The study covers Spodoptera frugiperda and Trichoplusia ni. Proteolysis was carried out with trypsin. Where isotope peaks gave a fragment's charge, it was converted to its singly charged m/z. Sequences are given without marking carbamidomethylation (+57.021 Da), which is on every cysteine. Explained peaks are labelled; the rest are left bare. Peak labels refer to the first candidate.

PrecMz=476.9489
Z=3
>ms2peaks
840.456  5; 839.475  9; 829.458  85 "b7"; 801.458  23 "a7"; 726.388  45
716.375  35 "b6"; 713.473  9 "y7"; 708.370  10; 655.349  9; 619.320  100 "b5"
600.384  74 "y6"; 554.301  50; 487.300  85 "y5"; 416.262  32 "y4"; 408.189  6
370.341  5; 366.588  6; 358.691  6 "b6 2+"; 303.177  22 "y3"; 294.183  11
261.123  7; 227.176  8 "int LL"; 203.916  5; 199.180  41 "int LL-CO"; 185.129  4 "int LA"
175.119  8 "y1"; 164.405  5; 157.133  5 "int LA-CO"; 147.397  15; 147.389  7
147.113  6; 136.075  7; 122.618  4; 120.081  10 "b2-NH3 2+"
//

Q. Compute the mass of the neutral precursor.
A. That works out to 1427.825 Da: (m/z − 1.00728) × 3.

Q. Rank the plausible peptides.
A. RVFTDPLLALAGR
Chance of being right: 99%